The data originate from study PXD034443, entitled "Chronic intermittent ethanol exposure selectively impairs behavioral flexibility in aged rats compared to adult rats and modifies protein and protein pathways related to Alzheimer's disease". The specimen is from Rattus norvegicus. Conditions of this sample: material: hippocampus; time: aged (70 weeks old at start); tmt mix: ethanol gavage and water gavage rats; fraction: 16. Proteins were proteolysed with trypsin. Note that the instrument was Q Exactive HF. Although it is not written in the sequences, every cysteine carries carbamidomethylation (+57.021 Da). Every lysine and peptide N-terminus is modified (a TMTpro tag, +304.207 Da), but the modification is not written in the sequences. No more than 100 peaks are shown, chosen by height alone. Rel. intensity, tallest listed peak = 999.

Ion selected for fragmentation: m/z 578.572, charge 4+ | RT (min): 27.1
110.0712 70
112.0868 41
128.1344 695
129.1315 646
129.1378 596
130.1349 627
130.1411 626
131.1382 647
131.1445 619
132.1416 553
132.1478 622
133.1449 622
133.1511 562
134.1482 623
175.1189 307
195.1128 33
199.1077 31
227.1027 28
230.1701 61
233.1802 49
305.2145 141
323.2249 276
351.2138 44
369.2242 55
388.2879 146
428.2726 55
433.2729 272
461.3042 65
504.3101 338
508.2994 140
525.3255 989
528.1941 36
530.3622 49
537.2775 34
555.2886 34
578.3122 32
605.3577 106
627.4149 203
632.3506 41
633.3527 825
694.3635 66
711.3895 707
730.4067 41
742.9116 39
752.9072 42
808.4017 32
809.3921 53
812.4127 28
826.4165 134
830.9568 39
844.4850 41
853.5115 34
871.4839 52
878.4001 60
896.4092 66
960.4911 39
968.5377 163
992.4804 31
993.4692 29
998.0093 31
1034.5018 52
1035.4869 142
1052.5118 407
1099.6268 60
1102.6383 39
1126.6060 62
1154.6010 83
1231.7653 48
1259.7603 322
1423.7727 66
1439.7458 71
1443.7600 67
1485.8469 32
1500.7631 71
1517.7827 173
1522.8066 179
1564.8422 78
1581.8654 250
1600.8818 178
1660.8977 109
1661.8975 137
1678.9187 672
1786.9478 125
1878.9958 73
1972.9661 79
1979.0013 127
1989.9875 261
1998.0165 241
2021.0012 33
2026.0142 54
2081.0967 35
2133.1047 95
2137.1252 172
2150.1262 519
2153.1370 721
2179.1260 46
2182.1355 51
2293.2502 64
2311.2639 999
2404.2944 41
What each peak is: 175.1189 (y1 +R), 428.2726 (y3 +PR), 525.3255 (y4 +P), 711.3895 (y6 +GE), 826.4165 (y7 +D), 1052.5118 (y9 +PE), 742.9116 (y10(2+) +K), 1581.8654 (y11 +P), 1678.9187 (y12 +P), 1878.9958 (y14 +AE), 433.2729 (b1 +Q), 504.3101 (b2 +A), 633.3527 (b3 +E), 730.4067 (b4 +P), 1259.7603 (b6 +PK), 1485.8469 (b8 +PE), 1600.8818 (b9 +D), 1786.9478 (b11 +GE), 508.2994 (y4-NH3), 694.3635 (y6-NH3), 808.4017 (y7-H2O), 809.3921 (y7-NH3), 1034.5018 (y9-H2O), 1035.4869 (y9-NH3), 1564.8422 (y11-NH3), 1660.8977 (y12-H2O), 1661.8975 (y12-NH3), 830.9568 (y12-H2O(2+)), 605.3577 (a3), 1231.7653 (a6), 2311.2639 (parent), 195.1128 (int(PP)), 199.1077 (int(EP-CO)), 227.1027 (int(EP)), 351.2138 (int(PPR)), 528.1941 (int(PEDGE)), 530.3622 (int(PK)), 627.4149 (int(PPK)), 853.5115 (int(PPKPE)), 871.4839 (int(PKPED)), 968.5377 (int(PPKPED)), 112.0868 (imm(R-NH3)), 305.2145 (tag ion), 128.1344 (tag reporter), 129.1315 (tag reporter), 129.1378 (tag reporter), 130.1349 (tag reporter), 130.1411 (tag reporter), 131.1382 (tag reporter), 131.1445 (tag reporter), 132.1416 (tag reporter), 132.1478 (tag reporter), 133.1449 (tag reporter), 133.1511 (tag reporter), 134.1482 (tag reporter)
Peptide: QAEPPKPEDGEPPRR
How sure: 0.99
Modified residues: only the fixed ones | Molecular formula: C88[13C]14H165N25[15N]4O31 | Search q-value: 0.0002 | Observed mass: 2310.259 Da